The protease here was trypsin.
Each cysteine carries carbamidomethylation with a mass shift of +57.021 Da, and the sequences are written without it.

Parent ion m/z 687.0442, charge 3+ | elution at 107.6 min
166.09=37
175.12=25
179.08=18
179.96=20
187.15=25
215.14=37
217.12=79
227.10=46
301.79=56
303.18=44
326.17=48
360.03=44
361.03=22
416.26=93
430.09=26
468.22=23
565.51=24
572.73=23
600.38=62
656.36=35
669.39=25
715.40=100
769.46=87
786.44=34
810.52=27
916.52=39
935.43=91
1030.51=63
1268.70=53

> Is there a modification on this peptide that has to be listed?
The answer is no.

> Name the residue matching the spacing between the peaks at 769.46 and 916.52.
Observed 147.06, residue mass 147.07, matched to phenylalanine (F).

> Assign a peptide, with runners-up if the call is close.
KLSPMVIFLDEADALLGAR
How sure: 0.99
Alternatives: none in contention

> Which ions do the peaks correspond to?
715.40: y7, 416.26: y4, 769.46: b7, 1030.51: y10, 600.38: y6, 303.18: y3, 916.52: b8, 786.44: y8, 175.12: y1

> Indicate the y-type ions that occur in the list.
y1, y3, y4, y6, y7, y8 and y10.

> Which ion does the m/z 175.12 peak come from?
The m/z 175.12 peak is y1, meaning the last residue (R), charge 1+.

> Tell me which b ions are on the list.
b7 and b8.